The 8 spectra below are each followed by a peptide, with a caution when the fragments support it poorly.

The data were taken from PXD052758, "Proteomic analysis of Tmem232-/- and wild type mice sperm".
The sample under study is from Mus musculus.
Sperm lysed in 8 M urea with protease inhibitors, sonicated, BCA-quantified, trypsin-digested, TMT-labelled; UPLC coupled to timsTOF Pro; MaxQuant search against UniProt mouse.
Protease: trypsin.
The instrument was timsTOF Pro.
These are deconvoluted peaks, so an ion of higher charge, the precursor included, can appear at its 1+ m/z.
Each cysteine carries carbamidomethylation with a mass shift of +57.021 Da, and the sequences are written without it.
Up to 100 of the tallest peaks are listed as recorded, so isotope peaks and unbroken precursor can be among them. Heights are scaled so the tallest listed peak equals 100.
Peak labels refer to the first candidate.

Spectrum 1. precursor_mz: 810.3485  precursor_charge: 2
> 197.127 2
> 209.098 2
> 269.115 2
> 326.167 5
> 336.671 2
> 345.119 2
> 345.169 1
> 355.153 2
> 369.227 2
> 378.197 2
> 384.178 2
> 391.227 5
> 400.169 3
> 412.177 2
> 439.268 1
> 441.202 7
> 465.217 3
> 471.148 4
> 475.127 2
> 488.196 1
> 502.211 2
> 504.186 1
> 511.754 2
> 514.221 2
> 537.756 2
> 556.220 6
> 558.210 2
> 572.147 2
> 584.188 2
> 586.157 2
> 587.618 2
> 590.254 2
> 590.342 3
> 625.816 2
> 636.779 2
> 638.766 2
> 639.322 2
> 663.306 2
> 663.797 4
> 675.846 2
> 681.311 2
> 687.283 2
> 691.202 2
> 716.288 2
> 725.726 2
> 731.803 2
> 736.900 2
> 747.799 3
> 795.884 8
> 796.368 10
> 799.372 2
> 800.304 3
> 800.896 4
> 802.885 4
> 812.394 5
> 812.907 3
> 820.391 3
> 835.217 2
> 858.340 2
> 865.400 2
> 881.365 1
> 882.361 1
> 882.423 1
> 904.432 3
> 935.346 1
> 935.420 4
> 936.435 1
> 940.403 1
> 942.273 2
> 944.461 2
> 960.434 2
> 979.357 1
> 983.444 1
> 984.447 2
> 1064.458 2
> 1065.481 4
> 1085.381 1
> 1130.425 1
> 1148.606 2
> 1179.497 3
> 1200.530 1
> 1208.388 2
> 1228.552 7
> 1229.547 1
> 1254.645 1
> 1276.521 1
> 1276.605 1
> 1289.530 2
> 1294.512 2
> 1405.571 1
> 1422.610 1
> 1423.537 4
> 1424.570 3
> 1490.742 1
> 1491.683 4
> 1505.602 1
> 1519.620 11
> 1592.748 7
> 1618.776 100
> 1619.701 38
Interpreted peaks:
ion	m/z
y5	590.342
y7 +DD	820.391
y8 +D	935.420
y9 +E	1064.458
y10 +D	1179.497
y10^2	590.254
y11 +D	1294.512
y12 +E	1423.537
y13^2 +A	747.799
b2 +[Delta:H(2)C(2)]-VA	197.127
b3 +E	326.167
b4 +D	441.202
b5 +D	556.220
b7 +ED	800.304
y11-H2O	1276.521
y11-H2O^2	638.766
y12-H2O	1405.571
Top candidate: [Delta:H(2)C(2)]-VAEDDEDDDVDTKK (prob. 40%)

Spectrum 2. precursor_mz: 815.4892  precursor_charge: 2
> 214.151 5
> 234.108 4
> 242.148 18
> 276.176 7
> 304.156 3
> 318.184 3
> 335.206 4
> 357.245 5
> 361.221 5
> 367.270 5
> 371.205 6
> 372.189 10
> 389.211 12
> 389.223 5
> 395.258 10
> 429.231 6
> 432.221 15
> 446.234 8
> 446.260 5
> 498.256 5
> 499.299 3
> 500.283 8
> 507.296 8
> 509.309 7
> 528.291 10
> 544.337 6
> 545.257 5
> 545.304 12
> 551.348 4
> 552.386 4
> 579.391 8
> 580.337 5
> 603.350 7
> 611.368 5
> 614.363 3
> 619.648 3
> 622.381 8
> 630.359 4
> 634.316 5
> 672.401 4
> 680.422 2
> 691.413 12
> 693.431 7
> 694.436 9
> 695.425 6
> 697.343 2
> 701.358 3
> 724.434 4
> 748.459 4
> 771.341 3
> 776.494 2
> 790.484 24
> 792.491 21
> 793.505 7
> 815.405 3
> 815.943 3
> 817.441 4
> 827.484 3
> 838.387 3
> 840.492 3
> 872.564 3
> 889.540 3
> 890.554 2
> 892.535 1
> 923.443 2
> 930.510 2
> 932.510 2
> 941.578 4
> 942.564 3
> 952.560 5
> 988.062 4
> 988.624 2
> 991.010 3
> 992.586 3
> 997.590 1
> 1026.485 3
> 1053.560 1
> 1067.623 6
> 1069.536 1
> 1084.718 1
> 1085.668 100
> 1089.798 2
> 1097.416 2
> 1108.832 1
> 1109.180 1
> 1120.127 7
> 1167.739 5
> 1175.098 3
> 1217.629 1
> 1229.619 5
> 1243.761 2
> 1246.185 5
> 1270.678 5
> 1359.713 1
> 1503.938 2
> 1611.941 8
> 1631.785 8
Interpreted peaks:
ion	m/z
y4	507.296
y6 +AL	691.413
y7 +V	790.484
y8 +V	889.540
y9 +V	988.624
y10 +P	1085.668
b2 +QL	242.148
b3 +F	389.223
b4 +G	446.234
b5 +V	545.304
b8 +PVV	840.492
y5-NH3	603.350
b3-H2O	371.205
b3-NH3	372.189
b5-NH3	528.291
b10-H2O	992.586
a2	214.151
a3	361.221
Top candidate: QLFGVPVVVALNVFK (prob. 98%)
Peptide ends: one end was not made by the enzyme

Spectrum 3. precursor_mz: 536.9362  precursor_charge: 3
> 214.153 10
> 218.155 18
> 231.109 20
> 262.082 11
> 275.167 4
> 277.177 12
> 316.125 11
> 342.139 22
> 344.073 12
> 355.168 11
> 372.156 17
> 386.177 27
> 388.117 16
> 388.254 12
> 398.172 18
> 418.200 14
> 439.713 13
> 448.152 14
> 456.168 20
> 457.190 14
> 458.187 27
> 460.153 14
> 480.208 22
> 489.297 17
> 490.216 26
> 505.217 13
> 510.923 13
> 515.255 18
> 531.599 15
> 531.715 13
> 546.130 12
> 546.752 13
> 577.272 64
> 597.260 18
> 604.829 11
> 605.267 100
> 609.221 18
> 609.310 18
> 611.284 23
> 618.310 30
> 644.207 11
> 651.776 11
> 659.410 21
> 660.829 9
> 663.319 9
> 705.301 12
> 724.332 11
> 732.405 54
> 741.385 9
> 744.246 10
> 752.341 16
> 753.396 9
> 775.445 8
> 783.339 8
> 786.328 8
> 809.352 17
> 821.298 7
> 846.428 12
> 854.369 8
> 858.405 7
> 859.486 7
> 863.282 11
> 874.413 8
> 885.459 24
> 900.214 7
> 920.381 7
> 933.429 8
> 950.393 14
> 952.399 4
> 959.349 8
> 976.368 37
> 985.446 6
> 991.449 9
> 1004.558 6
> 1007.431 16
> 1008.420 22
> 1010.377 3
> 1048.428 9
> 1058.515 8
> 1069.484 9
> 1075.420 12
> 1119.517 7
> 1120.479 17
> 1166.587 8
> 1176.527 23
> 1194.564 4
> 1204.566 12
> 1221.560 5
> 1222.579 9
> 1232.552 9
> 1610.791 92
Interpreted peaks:
ion	m/z
y2 +AK	218.155
y3 +G	275.167
y4 +L	388.254
y5 +T	489.297
y7 +GL	659.410
y10 +FTN[Ammonia-loss]	1004.558
y12^2 +GF	604.829
b5	605.267
b6 +F	752.341
b8 +TN[Ammonia-loss]	950.393
b9 +G	1007.431
b11 +LT	1221.560
b11^2	611.284
y13-NH3^2	660.829
a5	577.272
Top candidate: DREGFFTN[Ammonia-loss]GLTLGAK (prob. 75%)

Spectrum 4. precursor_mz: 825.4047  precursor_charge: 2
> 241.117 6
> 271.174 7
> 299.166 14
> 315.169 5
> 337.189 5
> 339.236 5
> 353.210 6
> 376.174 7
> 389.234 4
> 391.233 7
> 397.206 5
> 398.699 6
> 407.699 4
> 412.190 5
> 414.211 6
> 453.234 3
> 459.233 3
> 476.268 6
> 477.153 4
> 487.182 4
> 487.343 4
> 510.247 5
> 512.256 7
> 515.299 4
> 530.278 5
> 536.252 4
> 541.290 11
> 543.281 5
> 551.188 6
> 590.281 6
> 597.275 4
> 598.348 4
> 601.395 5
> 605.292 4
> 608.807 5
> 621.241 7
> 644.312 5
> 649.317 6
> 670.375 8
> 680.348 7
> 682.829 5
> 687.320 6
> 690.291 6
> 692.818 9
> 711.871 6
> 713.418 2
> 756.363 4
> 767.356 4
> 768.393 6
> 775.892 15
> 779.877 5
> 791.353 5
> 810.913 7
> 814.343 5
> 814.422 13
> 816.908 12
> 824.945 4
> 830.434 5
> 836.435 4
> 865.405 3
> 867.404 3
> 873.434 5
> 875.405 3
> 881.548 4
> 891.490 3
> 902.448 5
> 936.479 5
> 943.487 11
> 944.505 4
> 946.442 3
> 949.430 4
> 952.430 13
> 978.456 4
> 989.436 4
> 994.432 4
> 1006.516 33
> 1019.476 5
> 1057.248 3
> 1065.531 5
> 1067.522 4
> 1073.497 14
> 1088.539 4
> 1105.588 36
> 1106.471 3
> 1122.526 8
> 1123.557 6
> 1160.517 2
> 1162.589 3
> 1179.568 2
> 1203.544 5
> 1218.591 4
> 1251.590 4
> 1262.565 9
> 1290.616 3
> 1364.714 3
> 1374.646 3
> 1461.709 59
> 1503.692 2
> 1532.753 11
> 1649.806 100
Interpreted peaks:
ion	m/z
y3 +LEK	389.234
y5 +AD[Cation:Na]	597.275
y8 +GNP	865.405
y9 +S	952.430
y10 +L	1065.531
y11 +G	1122.526
y12 +E	1251.590
y13^2 +I	682.829
y14 +P	1461.709
b14	1374.646
b15 +E	1503.692
y7-NH3	791.353
b5-H2O	510.247
b7-H2O	680.348
Top candidate: TSPIEGLSGNPADLEK + a sodium ion in place of a proton (+21.982 Da) (site open) (prob. 90%)

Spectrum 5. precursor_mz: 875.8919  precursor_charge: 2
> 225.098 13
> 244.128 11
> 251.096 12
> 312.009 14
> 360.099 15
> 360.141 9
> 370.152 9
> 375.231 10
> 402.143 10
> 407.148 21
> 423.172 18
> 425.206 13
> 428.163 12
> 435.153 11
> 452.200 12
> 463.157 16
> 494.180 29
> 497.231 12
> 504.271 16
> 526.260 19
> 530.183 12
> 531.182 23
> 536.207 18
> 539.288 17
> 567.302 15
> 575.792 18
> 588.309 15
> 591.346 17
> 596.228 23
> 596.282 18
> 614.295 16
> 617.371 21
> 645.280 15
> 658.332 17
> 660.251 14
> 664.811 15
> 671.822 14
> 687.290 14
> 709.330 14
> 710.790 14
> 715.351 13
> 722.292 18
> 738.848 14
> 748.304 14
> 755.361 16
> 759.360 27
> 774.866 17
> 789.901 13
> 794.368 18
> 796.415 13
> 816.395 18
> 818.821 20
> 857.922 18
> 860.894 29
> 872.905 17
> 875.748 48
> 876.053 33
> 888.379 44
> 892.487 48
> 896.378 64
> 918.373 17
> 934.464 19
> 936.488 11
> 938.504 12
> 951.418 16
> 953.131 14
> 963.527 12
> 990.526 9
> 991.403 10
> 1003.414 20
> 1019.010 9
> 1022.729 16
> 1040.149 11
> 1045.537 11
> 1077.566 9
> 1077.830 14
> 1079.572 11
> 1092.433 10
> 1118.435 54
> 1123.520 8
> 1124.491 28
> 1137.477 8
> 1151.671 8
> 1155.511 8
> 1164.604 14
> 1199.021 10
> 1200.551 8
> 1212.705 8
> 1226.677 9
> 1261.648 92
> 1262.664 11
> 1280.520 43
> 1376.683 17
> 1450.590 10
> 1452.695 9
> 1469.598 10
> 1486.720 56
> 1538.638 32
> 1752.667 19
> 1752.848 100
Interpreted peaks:
ion	m/z
y5	596.282
y6 +Y	759.360
y7 +E	888.379
y8 +N[Deamidated]	1003.414
y9 +D	1118.435
y12 +AWY	1538.638
b9	1155.511
y11-NH3	1450.590
b9-H2O	1137.477
Top candidate: LVAWYDN[Deamidated]EYGYSNR (prob. 70%)

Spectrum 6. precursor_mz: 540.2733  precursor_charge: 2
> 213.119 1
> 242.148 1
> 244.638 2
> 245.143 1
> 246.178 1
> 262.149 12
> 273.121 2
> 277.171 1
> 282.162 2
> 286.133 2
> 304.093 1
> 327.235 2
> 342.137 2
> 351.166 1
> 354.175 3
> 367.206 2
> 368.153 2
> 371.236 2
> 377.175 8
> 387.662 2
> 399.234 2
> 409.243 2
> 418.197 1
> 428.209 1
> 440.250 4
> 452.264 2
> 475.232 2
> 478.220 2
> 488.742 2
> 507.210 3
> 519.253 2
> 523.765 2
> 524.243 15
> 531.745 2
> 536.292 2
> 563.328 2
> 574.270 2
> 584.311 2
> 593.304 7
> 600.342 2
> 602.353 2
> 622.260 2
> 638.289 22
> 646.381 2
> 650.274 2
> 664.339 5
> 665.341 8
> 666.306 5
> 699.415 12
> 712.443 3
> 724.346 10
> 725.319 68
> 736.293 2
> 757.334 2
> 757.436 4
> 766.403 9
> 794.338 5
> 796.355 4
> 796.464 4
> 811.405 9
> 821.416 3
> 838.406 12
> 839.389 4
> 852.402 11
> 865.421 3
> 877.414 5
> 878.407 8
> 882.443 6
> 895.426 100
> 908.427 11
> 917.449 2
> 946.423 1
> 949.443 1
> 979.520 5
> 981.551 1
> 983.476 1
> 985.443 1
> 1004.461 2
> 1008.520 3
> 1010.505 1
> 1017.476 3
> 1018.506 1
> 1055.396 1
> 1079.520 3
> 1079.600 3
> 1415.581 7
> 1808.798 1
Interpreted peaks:
ion	m/z
y2 +SR	262.149
y3 +N[Deamidated]	377.175
y4 +F	524.243
y5 +N	638.289
y6 +S	725.319
y7 +L	838.406
y8 +G	895.426
y9 +L	1008.520
b3 +ALG	242.148
y4-NH3	507.210
y8-H2O	877.414
y8-NH3	878.407
Top candidate: ALGLSNFN[Deamidated]SR (prob. 99%)

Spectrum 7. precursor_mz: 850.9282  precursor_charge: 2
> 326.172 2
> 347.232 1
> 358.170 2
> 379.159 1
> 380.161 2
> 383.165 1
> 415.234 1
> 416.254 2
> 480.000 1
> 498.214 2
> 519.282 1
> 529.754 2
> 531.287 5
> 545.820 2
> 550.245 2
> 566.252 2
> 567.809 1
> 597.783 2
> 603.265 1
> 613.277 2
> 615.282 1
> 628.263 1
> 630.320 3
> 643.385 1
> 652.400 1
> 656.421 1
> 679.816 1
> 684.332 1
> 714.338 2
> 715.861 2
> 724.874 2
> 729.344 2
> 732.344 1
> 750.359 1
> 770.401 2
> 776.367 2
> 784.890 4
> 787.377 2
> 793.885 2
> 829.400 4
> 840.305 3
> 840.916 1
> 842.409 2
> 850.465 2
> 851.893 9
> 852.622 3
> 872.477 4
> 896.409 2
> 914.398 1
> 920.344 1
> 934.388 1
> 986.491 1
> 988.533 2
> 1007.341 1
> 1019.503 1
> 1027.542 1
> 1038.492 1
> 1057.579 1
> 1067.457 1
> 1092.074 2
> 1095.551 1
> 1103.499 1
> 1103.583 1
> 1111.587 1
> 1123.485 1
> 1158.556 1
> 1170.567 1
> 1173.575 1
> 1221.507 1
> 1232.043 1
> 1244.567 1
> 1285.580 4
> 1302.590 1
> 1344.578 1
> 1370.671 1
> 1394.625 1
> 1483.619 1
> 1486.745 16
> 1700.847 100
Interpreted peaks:
ion	m/z
y3 +LQR	416.254
y4 +D	531.287
y7 +LID	872.477
y12	1486.745
b6	714.338
b10	1170.567
b11 +D	1285.580
b9-NH3	1038.492
p-NH3^2	842.409
Top candidate: VDVERDN[Deamidated]LIDDLQR (prob. 75%)

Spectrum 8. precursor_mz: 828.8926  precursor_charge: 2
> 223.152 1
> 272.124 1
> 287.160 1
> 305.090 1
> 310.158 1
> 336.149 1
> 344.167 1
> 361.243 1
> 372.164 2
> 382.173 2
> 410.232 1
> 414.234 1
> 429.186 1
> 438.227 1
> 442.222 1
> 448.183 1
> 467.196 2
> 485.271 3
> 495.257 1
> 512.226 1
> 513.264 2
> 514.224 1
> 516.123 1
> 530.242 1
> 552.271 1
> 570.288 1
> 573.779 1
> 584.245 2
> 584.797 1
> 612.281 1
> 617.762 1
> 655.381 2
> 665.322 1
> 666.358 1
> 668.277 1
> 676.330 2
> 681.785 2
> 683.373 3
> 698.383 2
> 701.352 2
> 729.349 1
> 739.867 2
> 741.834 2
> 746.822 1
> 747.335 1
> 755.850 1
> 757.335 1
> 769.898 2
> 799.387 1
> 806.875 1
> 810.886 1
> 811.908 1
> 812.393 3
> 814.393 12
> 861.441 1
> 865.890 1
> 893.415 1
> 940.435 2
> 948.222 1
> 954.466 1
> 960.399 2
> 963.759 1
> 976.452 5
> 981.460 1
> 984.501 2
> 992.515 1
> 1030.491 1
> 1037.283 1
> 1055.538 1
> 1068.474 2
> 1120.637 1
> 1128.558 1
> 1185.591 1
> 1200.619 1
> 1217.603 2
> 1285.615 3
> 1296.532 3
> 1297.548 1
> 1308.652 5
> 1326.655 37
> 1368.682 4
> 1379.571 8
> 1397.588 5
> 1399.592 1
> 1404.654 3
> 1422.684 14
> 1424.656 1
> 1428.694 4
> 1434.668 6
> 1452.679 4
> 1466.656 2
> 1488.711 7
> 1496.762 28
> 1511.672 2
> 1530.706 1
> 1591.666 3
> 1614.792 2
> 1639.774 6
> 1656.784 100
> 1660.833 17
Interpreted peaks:
ion	m/z
y3 +TIK	361.243
y6 +HAE	698.383
y7 +Y	861.441
y11	1285.615
y12 +H	1422.684
b3 +FSH	372.164
b4 +G	429.186
b5 +T	530.242
b10^2	584.245
b11 +E	1296.532
b12 +T	1397.588
b13^2 +I	755.850
y12-H2O	1404.654
b5-H2O	512.226
b12-H2O	1379.571
b13-H2O^2	746.822
a3	344.167
Top candidate: FSHGTHEYHAETIK (prob. 90%)
Peptide ends: one end was not made by the enzyme